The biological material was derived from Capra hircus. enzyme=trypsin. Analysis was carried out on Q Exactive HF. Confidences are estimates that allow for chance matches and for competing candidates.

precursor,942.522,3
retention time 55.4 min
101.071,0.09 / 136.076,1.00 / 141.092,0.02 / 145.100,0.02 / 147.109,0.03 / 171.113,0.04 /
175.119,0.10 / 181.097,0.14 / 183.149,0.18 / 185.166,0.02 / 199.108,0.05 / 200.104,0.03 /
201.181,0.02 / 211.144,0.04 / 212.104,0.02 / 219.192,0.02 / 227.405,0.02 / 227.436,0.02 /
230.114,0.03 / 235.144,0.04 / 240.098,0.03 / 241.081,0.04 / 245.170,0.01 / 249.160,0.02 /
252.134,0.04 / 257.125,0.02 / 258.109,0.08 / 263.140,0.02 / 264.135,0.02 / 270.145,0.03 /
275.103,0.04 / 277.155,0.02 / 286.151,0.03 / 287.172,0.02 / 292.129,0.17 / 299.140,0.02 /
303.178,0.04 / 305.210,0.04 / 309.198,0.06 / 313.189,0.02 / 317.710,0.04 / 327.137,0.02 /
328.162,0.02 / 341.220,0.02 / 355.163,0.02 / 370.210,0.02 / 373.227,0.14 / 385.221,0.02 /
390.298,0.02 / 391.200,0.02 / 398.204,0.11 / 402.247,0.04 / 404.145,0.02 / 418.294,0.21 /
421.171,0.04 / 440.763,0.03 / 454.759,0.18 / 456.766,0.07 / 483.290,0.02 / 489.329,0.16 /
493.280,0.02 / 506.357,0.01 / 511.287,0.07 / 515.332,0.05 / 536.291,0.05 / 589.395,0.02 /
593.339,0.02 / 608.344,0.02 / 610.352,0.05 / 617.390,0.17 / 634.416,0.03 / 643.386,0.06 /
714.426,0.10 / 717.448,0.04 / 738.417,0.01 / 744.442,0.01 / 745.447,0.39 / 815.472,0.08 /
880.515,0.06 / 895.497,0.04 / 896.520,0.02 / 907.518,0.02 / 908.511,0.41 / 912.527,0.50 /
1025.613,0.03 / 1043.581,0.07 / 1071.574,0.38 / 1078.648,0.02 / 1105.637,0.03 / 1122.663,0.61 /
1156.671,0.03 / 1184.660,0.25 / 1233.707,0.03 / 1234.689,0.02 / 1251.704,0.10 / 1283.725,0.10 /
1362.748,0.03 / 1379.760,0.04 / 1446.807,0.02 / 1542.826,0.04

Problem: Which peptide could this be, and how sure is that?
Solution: {"[+304.2054]-LAQQYYLVYQEPIPTAQLVQR": "confident"}

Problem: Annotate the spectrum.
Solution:
y1: 175.119
y2: 303.178
y3: 402.247
y4: 515.332
y5: 643.386
y6: 714.426
y7: 815.472
y8: 912.527
y8²⁺: 456.766
y9: 1025.613
y10: 1122.663
y11: 1251.704
y12: 1379.760
y13: 1542.826
b1: 418.294
b2: 489.329
b3: 617.390
b4: 745.447
b5: 908.511
b6: 1071.574
b7: 1184.660
b8: 1283.725
b9: 1446.807
y2-NH3: 286.151
y3-NH3: 385.221
y8-NH3: 895.497
y10-NH3: 1105.637
y11-H2O: 1233.707
y11-NH3: 1234.689
y12-NH3: 1362.748
a1: 390.298
a3: 589.395
a5: 880.515
a6: 1043.581
a7: 1156.671
int. PT-CO: 171.113
int. PT-H2O: 181.097
int. PI-CO: 183.149
int. PT: 199.108
int. AQ: 200.104
int. PI: 211.144
int. QE-CO: 230.114
int. VY-CO: 235.144
int. QE-H2O: 240.098
int. YL-CO: 249.160
int. PTA-H2O: 252.134
int. QQ: 257.125
int. QE: 258.109
int. VY: 263.140
int. QY-CO: 264.135
int. PTA: 270.145
int. YL: 277.155
int. QY: 292.129
int. AQL: 313.189
int. AQQ: 328.162
int. QLV: 341.220
int. QEP: 355.163
int. VYQ: 391.200
int. PTAQ: 398.204
int. YQE: 421.171
int. PTAQL: 511.287
int. PIPTAQ: 608.344
int. PTAQLV: 610.352
imm(Q): 101.071
imm(Y): 136.076
cleaved tag: 305.210

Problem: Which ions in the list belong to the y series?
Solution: y1, y2, y3, y4, y5, y6, y7, y8, y9, y10, y11, y12 and y13.

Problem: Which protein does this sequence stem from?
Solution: Proteasome subunit alpha type (PSMA2, A0A452ECN4), residues 93 to 113.

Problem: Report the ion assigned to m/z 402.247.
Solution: m/z 402.247 = y3; the last 3 residues (VQR), charge 1+.